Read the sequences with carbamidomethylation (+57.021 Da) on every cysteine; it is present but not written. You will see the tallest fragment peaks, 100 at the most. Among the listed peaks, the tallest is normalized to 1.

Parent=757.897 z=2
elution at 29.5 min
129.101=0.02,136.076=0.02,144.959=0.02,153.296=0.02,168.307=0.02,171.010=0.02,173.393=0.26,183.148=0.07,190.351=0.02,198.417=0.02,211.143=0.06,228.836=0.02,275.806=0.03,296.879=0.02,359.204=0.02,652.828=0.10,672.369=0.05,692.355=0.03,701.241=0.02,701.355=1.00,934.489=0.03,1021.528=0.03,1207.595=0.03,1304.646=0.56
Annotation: 359.204 = y(3) | 672.369 = y(6) | 934.489 = y(8) | 1021.528 = y(9) | 1207.595 = y(11) | 1304.646 = y(12) | 652.828 = y(12)^2 | 701.355 = y(13)^2 | 211.143 = b(2) | 692.355 = y(13)-H2O^2 | 183.148 = a(2) | 136.076 = Y immonium
Interpretation: IPPGESYVAIESPR (confident)
Modifications: none
Elemental formula: C68H107N17O22
Calculated monoisotopic mass: 1513.7777 Da
Explained intensity: 80%
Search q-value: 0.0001
Source protein: NADH-quinone oxidoreductase subunit D (nqo4, A0A0D8FXH2)
Protein positions: 378-391

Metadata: Sample species: Ferrimicrobium acidiphilum DSM 19497. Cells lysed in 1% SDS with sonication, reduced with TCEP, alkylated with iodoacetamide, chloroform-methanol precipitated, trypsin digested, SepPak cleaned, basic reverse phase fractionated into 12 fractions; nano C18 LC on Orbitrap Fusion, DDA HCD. Sample conditions: run type: fraction series; strain: DSM 19497; material: cells; fraction: basic reverse phase fraction 06. Protease used: trypsin. Note that the data were acquired on Orbitrap Fusion with HCD fragmentation.